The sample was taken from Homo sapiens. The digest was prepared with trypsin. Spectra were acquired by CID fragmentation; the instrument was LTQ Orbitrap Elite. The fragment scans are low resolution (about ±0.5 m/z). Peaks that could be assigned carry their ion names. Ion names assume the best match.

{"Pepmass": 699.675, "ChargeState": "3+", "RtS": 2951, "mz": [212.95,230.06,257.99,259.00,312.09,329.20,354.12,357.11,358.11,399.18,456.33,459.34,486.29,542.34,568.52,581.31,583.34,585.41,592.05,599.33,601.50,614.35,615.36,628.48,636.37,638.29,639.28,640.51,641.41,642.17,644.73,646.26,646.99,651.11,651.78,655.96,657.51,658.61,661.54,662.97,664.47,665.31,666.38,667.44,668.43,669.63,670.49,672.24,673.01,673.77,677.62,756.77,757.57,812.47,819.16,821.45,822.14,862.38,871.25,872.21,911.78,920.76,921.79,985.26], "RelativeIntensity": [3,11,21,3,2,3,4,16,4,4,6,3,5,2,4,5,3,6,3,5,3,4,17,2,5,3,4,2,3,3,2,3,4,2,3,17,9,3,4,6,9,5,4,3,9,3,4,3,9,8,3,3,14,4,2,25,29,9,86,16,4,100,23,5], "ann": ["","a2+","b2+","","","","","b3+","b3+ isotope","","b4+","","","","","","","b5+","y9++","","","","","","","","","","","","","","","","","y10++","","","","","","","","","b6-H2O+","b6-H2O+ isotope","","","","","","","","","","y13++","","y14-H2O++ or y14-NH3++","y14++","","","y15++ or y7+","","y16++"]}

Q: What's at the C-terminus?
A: Arginine, written R.

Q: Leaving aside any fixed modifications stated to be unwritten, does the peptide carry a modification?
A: Yes, the following: carbamidomethylation on the N-terminus.

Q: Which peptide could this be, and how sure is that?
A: (cam)-AEVVETTQVYTEEETRR - 0.85

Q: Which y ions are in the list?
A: y9, y10, y13, y14 and y16.

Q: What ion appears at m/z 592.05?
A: m/z 592.05 is due to y9++, that is, the last 9 residues (VYTEEETRR), charge 2+.

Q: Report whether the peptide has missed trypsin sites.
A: The number of missed sites is 1: after R16.